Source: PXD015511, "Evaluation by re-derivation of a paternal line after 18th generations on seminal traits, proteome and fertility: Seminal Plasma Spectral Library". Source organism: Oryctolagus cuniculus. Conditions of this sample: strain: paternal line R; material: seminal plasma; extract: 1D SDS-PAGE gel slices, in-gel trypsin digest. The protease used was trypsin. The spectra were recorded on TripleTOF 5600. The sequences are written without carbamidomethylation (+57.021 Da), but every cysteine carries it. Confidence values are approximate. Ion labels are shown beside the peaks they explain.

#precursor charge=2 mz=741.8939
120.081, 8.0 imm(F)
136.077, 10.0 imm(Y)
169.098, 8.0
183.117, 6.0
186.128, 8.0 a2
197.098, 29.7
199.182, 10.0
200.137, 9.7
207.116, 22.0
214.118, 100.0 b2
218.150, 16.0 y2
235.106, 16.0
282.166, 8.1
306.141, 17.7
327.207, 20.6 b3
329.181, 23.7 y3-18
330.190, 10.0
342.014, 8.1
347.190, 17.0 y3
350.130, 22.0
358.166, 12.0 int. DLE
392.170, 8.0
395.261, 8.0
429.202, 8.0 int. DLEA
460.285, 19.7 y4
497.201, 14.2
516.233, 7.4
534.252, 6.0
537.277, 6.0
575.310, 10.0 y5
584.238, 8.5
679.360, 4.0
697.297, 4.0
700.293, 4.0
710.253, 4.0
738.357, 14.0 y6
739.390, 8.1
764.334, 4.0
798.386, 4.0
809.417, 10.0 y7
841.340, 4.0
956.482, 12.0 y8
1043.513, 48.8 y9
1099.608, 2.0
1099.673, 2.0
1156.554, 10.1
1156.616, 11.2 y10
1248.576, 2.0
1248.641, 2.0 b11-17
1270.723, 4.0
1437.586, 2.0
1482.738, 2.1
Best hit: VNLLSFAYDLEAK
Match confidence: 99%
Also possible: -
Formula: C69H107N15O21; Calculated monoisotopic mass: 1481.7766 Da; Error: -2.3 ppm; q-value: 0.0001; Organism: Oryctolagus cuniculus